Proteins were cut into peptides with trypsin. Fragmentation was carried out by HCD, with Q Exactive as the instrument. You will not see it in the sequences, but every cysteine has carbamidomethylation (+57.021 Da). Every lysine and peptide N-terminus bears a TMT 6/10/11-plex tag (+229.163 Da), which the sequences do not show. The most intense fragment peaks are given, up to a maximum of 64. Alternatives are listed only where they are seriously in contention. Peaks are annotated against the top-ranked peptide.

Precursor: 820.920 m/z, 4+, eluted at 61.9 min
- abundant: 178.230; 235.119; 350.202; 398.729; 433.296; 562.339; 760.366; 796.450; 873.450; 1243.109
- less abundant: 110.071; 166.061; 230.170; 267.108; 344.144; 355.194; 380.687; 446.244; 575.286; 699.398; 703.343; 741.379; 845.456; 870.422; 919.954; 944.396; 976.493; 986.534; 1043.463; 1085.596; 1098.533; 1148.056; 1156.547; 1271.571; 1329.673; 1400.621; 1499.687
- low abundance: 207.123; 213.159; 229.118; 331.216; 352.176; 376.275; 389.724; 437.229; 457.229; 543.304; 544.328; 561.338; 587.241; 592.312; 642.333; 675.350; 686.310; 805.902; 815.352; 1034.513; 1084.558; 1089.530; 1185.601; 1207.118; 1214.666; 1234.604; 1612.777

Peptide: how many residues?
It contains 25 residues.

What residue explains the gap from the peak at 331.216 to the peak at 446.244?
A residue mass of 115.027, that of aspartate (D), matches the observed gap of 115.028.

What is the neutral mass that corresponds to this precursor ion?
Neutral mass: 3279.651 Da; formula: (m/z − 1.00728) × 4.

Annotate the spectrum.
b6+ at 873.450; b5+ at 760.366; y3+ at 562.339; y2+ at 433.296; y5+ at 796.450; b20++ at 1243.109; y4++ at 350.202; y5++ at 398.729; internal-PH at 235.119; b7+ at 986.534; y13++ at 870.422; a6+ at 845.456; b2+ at 446.244; imm H at 110.071; intact tag at 230.170; b10+ at 1329.673; y17++ at 1098.533; b4+ at 703.343; b3+ at 575.286; y14++ at 919.954; y4+ at 699.398; y15++ at 976.493; internal-VED at 344.144; b8+ at 1085.596; y11++ at 741.379; internal-HE at 267.108; internal-PH-CO at 207.123; y3-H2O+ at 544.328; internal-VE at 229.118; y1+ at 376.275; y5-H2O++ at 389.724; y12++ at 805.902; a4+ at 675.350; internal-IV at 213.159; b1+ at 331.216; y17-H2O++ at 1089.530; b19++ at 1185.601; b20-NH3++ at 1234.604; internal-IVED at 457.229

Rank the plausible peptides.
TDEQGLIVEDLVEEVGREEDPHEGK [99%]

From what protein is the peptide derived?
Ras GTPase-activating protein 1 (Rasa1, P50904), residues 316 to 340.

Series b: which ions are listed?
b1, b2, b3, b4, b5, b6, b7, b8, b10, b19 and b20.

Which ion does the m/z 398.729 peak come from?
m/z: 398.729 | Ion: y5++ | Description: the last 5 residues (PHEGK), charge 2+